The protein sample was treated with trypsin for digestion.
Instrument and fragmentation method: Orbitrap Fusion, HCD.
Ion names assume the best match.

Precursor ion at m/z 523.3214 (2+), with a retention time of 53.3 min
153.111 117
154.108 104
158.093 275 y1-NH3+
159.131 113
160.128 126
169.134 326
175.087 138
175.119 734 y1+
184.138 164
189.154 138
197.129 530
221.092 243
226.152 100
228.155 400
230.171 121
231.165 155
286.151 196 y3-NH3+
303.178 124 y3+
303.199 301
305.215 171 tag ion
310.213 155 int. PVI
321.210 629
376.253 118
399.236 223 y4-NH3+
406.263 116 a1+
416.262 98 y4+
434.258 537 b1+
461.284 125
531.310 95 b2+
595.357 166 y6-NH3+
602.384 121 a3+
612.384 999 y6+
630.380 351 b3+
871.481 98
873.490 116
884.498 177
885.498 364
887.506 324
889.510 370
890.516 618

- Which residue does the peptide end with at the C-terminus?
  Arginine (R).

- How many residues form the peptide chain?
  7 residues in total.

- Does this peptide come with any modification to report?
  Yep: a TMTpro tag on the N-terminus.

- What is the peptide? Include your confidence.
  [TMTpro]-EPVIGAR
Confidence: probable, 95%

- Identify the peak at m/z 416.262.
  For m/z 416.262, the assignment is y4+: the last 4 residues (IGAR), charge 1+.

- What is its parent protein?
  Chitinase domain-containing protein 1 (Chid1, A0JPQ9), residues 314 to 320.

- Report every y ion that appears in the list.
  y1, y3, y4 and y6.

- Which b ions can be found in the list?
  b1, b2 and b3.